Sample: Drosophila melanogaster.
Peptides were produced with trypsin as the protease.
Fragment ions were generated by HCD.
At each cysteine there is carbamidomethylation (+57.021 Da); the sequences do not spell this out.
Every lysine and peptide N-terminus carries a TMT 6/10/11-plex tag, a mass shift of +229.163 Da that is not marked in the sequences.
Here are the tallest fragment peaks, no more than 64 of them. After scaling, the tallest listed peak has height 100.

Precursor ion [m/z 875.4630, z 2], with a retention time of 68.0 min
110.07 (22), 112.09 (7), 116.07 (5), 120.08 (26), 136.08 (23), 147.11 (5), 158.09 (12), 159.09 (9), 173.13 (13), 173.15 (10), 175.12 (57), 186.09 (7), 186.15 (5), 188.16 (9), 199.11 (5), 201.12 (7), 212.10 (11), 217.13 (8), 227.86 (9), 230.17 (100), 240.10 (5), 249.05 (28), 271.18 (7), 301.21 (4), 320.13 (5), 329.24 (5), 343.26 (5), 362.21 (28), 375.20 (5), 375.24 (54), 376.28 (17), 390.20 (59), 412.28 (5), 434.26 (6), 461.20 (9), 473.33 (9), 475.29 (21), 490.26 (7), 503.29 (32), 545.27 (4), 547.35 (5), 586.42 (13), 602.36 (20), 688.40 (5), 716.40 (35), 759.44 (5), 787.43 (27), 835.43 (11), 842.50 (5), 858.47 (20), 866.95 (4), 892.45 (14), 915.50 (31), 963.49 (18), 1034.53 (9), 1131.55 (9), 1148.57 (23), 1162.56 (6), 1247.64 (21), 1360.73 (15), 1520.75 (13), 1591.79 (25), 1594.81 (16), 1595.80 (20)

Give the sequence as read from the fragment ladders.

With m/z 875.4630 and charge 2+, the precursor has a neutral mass of 1748.911 Da.

y ions read from the C-terminal end; the starting point is water plus a proton (19.018):
y1 175.12: +156.10 = R
y3 375.24: +200.12 = a gap that could be L/I + S, or T + V
y4 490.26: +115.02 = D
y ion 835.43: +345.17 = unidentified residues
y ion 892.45: +57.02 = G
y ion 963.49: +71.04 = A
y ion 1034.53: +71.04 = A
y ion 1148.57: +114.04 = N
y ion 1247.64: +99.07 = V
y ion 1360.73: +113.09 = L/I
Gap from the last y ion to MH+: 389.19 = C(+57.02) with the terminal +229.16

In the b series, reading runs from the N-terminus and begins at a proton (1.007):
b1 390.20: +389.19 = C(+57.02) with the terminal +229.16
b2 503.29: +113.09 = L/I
b3 602.36: +99.07 = V
b4 716.40: +114.04 = N
b5 787.43: +71.03 = A
b6 858.47: +71.04 = A
b7 915.50: +57.03 = G

Putting the steps together: CLVNAAG(345.17 Da)D(200.12 Da)R. This is not a full sequence. Read L as L or I.

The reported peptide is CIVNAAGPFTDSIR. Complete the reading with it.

PFT accounts for the 345.17 gap (calc. 345.169).
SI accounts for the 200.12 gap (calc. 200.116).
Peptide mass: 1748.908 Da (calculated).

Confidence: 0.99
Annotated peaks: {"112.09": "imm. R-NH3", "120.08": "imm. F", "158.09": "y1-NH3", "173.13": "int SI-CO", "175.12": "y1", "186.09": "int NA", "201.12": "int SI", "230.17": "cleaved tag", "271.18": "y2-NH3", "362.21": "a1", "375.24": "y3", "390.20": "b1", "461.20": "int PFTD", "475.29": "a2", "490.26": "y4", "503.29": "b2", "602.36": "b3", "688.40": "a4", "716.40": "b4", "759.44": "a5", "787.43": "b5", "835.43": "y7", "858.47": "b6", "866.95": "parent-NH3++", "892.45": "y8", "915.50": "b7", "963.49": "y9", "1034.53": "y10", "1131.55": "y11-NH3", "1148.57": "y11", "1247.64": "y12", "1360.73": "y13"}